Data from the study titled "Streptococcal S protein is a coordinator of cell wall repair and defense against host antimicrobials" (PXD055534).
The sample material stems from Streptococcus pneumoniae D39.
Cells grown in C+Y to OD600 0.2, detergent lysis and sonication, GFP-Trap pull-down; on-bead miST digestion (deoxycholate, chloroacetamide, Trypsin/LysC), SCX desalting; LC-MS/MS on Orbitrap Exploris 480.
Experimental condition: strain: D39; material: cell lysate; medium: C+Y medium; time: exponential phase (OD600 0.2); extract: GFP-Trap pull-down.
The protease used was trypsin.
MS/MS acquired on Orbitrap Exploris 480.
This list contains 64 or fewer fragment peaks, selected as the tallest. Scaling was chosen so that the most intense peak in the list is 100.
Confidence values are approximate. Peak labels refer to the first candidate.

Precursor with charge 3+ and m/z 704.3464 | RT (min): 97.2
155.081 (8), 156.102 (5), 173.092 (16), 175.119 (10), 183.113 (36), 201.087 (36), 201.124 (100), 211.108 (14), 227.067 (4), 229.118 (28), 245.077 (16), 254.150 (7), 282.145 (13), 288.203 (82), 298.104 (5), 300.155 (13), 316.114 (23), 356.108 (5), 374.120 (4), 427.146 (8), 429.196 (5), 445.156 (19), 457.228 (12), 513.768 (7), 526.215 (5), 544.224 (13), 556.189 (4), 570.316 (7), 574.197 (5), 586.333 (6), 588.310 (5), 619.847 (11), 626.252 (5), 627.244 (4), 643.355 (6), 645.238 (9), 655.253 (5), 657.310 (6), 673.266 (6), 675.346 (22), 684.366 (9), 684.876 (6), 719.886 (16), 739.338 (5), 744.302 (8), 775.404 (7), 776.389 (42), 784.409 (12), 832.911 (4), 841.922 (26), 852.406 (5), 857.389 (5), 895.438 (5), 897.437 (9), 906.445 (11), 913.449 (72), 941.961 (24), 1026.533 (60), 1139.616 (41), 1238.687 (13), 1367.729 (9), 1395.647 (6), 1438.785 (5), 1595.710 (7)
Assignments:
175.119: y1 +R
288.203: y2 +I
588.310: y5 +QGD
675.346: y6 +S
776.389: y7 +T
913.449: y8 +H
457.228: y8++
1026.533: y9 +L
513.768: y9++
1139.616: y10 +I
570.316: y10++
1238.687: y11 +V
619.847: y11++
1367.729: y12 +E
684.366: y12++
719.886: y13++ +A
784.409: y14++ +E
841.922: y15++ +D
906.445: y16++ +E
941.961: y17++ +A
229.118: b2 +EV
300.155: b3 +A
429.196: b4 +E
544.224: b5 +D
673.266: b6 +E
744.302: b7 +A
895.438: y8-H2O
775.404: y14-H2O++
832.911: y15-H2O++
897.437: y16-H2O++
211.108: b2-H2O
282.145: b3-H2O
526.215: b5-H2O
655.253: b6-H2O
201.124: a2
173.092: int(AE-CO)
201.087: int(AE)
227.067: int(ED-H2O)
245.077: int(ED)
298.104: int(AED-H2O)
316.114: int(AED)
356.108: int(EDE-H2O)
374.120: int(EDE)
445.156: int(AEDE)
Ranked matches:
1) EVAEDEAEVILHTSQGDIR: confident, 99%
PTMs: none; Molecular formula: C88H143N25O35; Calculated monoisotopic mass: 2110.0178 Da; Precursor mass error: -0.2 ppm; Explained intensity: 85%; Bond coverage: 15 of 18; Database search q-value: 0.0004; Organism: Streptococcus pneumoniae; Precursor neutral mass: 2110.017 Da; Residues whose order the peaks leave open: E1-V2, Q15-D17